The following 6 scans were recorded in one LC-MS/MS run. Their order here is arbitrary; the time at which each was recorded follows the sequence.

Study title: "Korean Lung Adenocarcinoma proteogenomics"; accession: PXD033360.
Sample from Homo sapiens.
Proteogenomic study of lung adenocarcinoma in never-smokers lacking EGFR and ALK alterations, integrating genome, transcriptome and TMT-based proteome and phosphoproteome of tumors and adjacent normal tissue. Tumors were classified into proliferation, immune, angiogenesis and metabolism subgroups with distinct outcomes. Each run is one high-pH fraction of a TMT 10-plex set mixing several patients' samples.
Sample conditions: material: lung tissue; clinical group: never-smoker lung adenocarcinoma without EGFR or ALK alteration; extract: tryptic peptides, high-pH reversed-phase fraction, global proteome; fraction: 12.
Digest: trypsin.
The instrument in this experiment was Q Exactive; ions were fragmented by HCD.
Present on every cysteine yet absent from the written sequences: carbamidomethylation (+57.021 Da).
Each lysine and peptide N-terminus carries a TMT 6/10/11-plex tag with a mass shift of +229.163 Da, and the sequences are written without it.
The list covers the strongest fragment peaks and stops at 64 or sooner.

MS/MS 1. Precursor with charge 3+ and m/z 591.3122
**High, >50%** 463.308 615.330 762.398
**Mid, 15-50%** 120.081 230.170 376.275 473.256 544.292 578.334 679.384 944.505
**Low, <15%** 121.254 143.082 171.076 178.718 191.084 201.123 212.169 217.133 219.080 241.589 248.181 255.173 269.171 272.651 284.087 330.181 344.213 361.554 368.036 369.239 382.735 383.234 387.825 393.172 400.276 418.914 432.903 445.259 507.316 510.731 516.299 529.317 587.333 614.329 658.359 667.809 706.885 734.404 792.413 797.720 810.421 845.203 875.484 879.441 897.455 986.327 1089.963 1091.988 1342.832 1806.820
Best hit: NEAAFLSMTDSK 0.99
Annotation: 120.081 -> imm. F, 143.082 -> int(AA), 191.084 -> int(SM-CO), 201.123 -> int(LS), 219.080 -> int(SM), 230.170 -> intact tag, 344.213 -> b1, 376.275 -> y1, 445.259 -> a2, 463.308 -> y2, 473.256 -> b2, 516.299 -> a3, 544.292 -> b3, 578.334 -> y3, 587.333 -> a4, 615.330 -> b4, 679.384 -> y4, 734.404 -> a5, 762.398 -> b5, 792.413 -> y5-H2O, 810.421 -> y5, 875.484 -> b6, 879.441 -> y6-H2O, 897.455 -> y6, 944.505 -> b7-H2O
RT: 137.1 min

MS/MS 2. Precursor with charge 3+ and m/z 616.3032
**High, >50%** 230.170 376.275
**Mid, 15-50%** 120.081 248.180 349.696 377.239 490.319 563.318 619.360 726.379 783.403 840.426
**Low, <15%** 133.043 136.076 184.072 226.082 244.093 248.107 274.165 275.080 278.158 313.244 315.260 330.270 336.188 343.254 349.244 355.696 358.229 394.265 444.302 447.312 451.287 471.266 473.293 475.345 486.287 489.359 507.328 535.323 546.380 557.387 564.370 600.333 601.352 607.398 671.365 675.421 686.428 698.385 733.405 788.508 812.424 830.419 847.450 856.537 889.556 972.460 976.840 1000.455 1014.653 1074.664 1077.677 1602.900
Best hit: FWYGGCGGNENK 0.99
Annotation: 120.081 -> imm. F, 133.043 -> imm. C(cam), 136.076 -> imm. Y, 226.082 -> int(NE-H2O), 230.170 -> intact tag, 244.093 -> int(NE), 275.080 -> int(GGC), 349.244 -> a1, 376.275 -> y1, 377.239 -> b1, 473.293 -> y2-NH3, 490.319 -> y2, 535.323 -> a2, 563.318 -> b2, 601.352 -> y3-H2O, 619.360 -> y3, 698.385 -> a3, 726.379 -> b3, 733.405 -> y4, 783.403 -> b4, 812.424 -> a5, 830.419 -> y6-NH3, 840.426 -> b5, 847.450 -> y6, 972.460 -> a6, 1000.455 -> b6
RT: 127.1 min

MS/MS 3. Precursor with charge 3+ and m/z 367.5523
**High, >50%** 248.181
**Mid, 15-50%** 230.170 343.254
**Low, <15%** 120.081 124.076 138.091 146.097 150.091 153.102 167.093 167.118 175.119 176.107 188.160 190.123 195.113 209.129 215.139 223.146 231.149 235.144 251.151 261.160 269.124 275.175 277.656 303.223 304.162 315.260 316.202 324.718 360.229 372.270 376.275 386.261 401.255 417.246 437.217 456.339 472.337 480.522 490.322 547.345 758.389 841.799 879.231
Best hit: LFGHLER 0.99
Annotation: 120.081 -> imm. F, 175.119 -> y1, 209.129 -> y3^2, 230.170 -> intact tag, 277.656 -> y4^2, 304.162 -> y2, 315.260 -> a1, 343.254 -> b1, 417.246 -> y3, 437.217 -> int(GHLE), 490.322 -> b2, 547.345 -> b3, 758.389 -> y6
RT: 96.2 min

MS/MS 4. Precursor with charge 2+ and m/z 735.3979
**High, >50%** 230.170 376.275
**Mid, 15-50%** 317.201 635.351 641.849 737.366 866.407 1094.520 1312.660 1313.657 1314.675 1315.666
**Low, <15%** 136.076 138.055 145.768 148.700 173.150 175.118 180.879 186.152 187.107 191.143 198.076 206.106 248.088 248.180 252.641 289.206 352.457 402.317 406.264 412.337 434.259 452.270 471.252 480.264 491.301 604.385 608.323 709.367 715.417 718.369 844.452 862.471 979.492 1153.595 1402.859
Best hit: SYQEELDK 0.99
Annotation: 136.076 -> imm. Y, 230.170 -> intact tag, 289.206 -> a1, 317.201 -> b1, 376.275 -> y1, 452.270 -> a2, 480.264 -> b2, 491.301 -> y2, 604.385 -> y3, 608.323 -> b3, 709.367 -> a4, 715.417 -> y4-H2O, 737.366 -> b4, 844.452 -> y5-H2O, 862.471 -> y5, 866.407 -> b5, 979.492 -> b6, 1094.520 -> b7, 1153.595 -> y7
RT: 97.7 min

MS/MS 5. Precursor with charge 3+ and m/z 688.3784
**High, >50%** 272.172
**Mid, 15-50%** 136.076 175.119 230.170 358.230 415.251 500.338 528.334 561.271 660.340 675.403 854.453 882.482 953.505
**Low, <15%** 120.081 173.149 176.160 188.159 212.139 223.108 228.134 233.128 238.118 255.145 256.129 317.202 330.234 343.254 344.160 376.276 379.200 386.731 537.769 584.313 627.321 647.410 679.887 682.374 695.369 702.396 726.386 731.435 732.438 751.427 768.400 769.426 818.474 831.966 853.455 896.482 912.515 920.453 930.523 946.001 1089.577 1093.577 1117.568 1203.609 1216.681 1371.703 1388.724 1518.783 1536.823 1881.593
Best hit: QGIFPASYVQVSREPR 0.99
Annotation: 120.081 -> imm. F, 136.076 -> imm. Y, 175.119 -> y1, 228.134 -> int(VQ), 230.170 -> intact tag, 238.118 -> int(PAS-H2O), 255.145 -> y2-NH3, 256.129 -> int(PAS), 272.172 -> y2, 330.234 -> a1, 358.230 -> b1, 415.251 -> b2, 500.338 -> a3, 528.334 -> b3, 627.321 -> y5-NH3, 647.410 -> a4, 675.403 -> b4, 682.374 -> precursor-H2O^3, 726.386 -> y6-NH3, 768.400 -> y13^2, 831.966 -> b13^2, 853.455 -> y15^2, 854.453 -> y7-NH3, 896.482 -> b14^2, 912.515 -> b7-H2O, 930.523 -> b7, 1093.577 -> b8, 1203.609 -> y10-NH3, 1371.703 -> y12-NH3, 1388.724 -> y12, 1518.783 -> y13-NH3
RT: 121.6 min

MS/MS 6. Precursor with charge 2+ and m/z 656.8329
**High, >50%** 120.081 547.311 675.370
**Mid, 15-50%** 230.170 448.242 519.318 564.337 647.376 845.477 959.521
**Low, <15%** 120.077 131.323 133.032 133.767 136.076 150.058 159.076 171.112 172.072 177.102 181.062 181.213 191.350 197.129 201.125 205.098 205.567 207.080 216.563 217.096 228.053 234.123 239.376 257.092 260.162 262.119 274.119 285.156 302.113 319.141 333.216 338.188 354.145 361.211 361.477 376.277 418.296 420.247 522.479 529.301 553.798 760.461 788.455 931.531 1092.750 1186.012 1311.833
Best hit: MSVQLGNFGM 0.99
Annotation: 120.081 -> imm. F, 150.058 -> y1, 171.112 -> int(LG), 172.072 -> int(GN), 177.102 -> int(FG-CO), 205.098 -> int(FG), 207.080 -> y2, 230.170 -> intact tag, 234.123 -> int(NF-CO), 262.119 -> int(NF), 285.156 -> int(LGN), 319.141 -> int(GNF), 333.216 -> a1, 354.145 -> y3, 361.211 -> b1, 420.247 -> a2, 448.242 -> b2, 519.318 -> a3, 529.301 -> b3-H2O, 547.311 -> b3, 647.376 -> a4, 675.370 -> b4, 760.461 -> a5, 788.455 -> b5, 845.477 -> b6, 959.521 -> b7
RT: 165.0 min